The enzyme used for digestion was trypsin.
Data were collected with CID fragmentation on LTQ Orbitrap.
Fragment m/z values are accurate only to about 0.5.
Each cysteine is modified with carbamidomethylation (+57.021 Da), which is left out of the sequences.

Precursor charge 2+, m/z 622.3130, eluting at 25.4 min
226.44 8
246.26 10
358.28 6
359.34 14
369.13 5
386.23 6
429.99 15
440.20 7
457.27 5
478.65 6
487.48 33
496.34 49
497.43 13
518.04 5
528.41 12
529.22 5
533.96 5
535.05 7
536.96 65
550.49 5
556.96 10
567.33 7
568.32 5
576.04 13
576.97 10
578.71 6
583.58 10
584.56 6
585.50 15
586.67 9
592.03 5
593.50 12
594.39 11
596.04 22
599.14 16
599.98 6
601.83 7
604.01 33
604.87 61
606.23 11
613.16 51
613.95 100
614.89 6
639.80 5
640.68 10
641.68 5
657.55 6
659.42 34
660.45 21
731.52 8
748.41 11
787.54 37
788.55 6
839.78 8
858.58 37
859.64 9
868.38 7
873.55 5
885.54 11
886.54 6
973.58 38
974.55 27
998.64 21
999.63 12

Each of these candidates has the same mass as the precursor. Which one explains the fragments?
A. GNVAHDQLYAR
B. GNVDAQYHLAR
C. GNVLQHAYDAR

Candidate B.

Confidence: confident, 99%
Identified fragments: 246.26 y2, 358.28 a4, 359.34 y3, 369.13 b4-NH3, 386.23 b4, 429.99 y7++, 440.20 b5-NH3, 457.27 b5, 487.48 y8++, 496.34 y4, 497.43 y4 M+1, 536.96 y9++, 567.33 b6-H2O, 613.16 precursor-H2O++, 659.42 y5, 748.41 b7, 787.54 y6, 788.55 y6 M+1, 858.58 y7, 859.64 y7 M+1, 868.38 b8-NH3, 885.54 b8, 886.54 b8 M+1, 973.58 y8, 974.55 y8 M+1, 998.64 b9, 999.63 b9 M+1